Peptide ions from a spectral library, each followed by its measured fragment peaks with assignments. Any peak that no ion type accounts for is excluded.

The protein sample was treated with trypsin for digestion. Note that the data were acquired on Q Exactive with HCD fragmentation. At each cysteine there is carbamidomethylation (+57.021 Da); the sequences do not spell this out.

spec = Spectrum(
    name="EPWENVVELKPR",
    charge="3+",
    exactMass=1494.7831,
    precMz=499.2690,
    mz_values=np.array([159.0914, 175.1187, 186.1234, 199.1075, 201.1230, 209.0917, 214.1182, 226.0817, 229.1179, 244.0923, 255.1441, 257.1786, 272.1711, 288.1336, 312.6942, 316.1284, 321.6995, 325.1501, 343.1602, 371.2336, 395.1705, 400.2658, 420.7678, 430.1710, 456.2526, 477.7894, 513.3499, 533.3061, 542.3109, 624.3804, 626.8369, 635.3493, 642.3920, 741.4600, 840.5307, 954.5713, 1083.6183]),
    intensity_values=np.array([100, 14, 18, 5, 6, 47, 11, 8, 7, 15, 4, 6, 35, 6, 13, 13, 4, 6, 6, 16, 18, 17, 8, 8, 4, 12, 30, 14, 12, 5, 4, 6, 46, 46, 6, 10, 4]),
    ann=["immonium W", "y1", "internal NV-CO", "a2", "internal VE-CO", "b2-H2O", "internal NV", "internal EN-H2O", "internal VE", "internal EN", "y2-NH3", "y4++", "y2", "internal WE-CO", "y5-H2O++", "internal WE", "y5++", "internal ENV-H2O", "internal ENV", "y6++", "b3-H2O", "y3", "y7++", "internal WEN", "y11+++", "y8++", "y4", "y9-H2O++", "y9++", "y5-H2O", "y10-NH3++", "y10++", "y5", "y6", "y7", "y8", "y9"]
)
Confidence in the match: 99%

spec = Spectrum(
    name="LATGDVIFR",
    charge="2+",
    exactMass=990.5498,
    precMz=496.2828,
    mz_values=np.array([72.0813, 74.0606, 86.0969, 120.0808, 131.0814, 141.0656, 145.0970, 157.1334, 158.0922, 159.0761, 173.0917, 175.1187, 185.1283, 256.0925, 272.1238, 274.1029, 286.1760, 305.1605, 322.1868, 373.1712, 395.2157, 418.2442, 430.7343, 435.2709, 534.3391, 649.3661, 706.3873, 807.4349, 860.4656, 878.4732]),
    intensity_values=np.array([5, 10, 100, 3, 2, 1, 2, 39, 2, 4, 3, 12, 25, 2, 1, 6, 2, 4, 6, 3, 2, 1, 7, 10, 16, 8, 14, 26, 3, 10]),
    ann=["immonium V", "immonium T", "immonium L/I", "immonium F", "internal TG-CO", "internal TG-H2O", "internal AT-CO", "a2", "y1-NH3", "internal TG", "internal AT", "y1", "b2", "internal TGD-H2O", "internal GDV", "internal TGD", "b3", "y2-NH3", "y2", "internal TGDV", "y7-H2O++", "y3-NH3", "y8-H2O++", "y3", "y4", "y5", "y6", "y7", "y8-H2O", "y8"]
)
Confidence in the match: 99%

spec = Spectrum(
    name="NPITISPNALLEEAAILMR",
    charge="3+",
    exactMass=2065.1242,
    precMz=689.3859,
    mz_values=np.array([157.1335, 175.1192, 185.1284, 199.1807, 211.1432, 212.1030, 215.1395, 227.1753, 243.1337, 256.1658, 259.0922, 283.1403, 306.1597, 308.1593, 325.1875, 370.1722, 372.1777, 419.2442, 521.3091, 532.3286, 603.3641, 626.3507, 674.3997, 803.4394, 908.4831, 932.4854, 1021.5672, 1045.5690]),
    intensity_values=np.array([11, 29, 9, 16, 6, 15, 10, 9, 30, 7, 8, 10, 12, 11, 8, 14, 8, 31, 19, 14, 44, 14, 34, 52, 43, 100, 16, 40]),
    ann=["internal AL-CO", "y1", "internal AL", "internal LL-CO", "internal PI", "b2", "internal IT", "internal LL", "internal LE", "internal AAI", "internal EE", "internal PNA", "y2", "b3-NH3", "b3", "internal SPNA", "internal LEE", "y3", "b5-H2O", "y4", "y5", "b6", "y6", "y7", "b9", "y8", "b10", "y9"]
)
Confidence in the match: 99%

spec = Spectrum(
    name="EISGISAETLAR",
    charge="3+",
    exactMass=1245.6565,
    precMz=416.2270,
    mz_values=np.array([102.0554, 131.0816, 143.1179, 145.0608, 158.0925, 159.0763, 171.1130, 173.1286, 175.1190, 183.1129, 201.1235, 215.1391, 225.1235, 229.1289, 240.1339, 243.1337, 246.1559, 258.1447, 312.1554, 345.1772, 359.2398, 369.1771, 387.1877, 460.2879, 571.3201, 589.3304, 642.3569, 660.3686, 729.3873, 747.3987]),
    intensity_values=np.array([91, 39, 46, 21, 11, 33, 11, 19, 71, 16, 37, 78, 24, 20, 15, 19, 76, 26, 23, 10, 51, 19, 15, 100, 34, 62, 12, 22, 35, 36]),
    ann=["a1", "internal SA-CO", "internal GI-CO", "internal SG", "y1-NH3", "internal SA", "internal GI", "internal IS-CO", "y1", "internal IS-H2O", "internal IS", "a2", "b2-H2O", "y2-NH3", "internal ISG-H2O", "b2", "y2", "internal ISG", "b3-H2O", "internal SGIS", "y3", "b4-H2O", "b4", "y4", "y5-H2O", "y5", "y6-H2O", "y6", "y7-H2O", "y7"]
)
Confidence in the match: 99%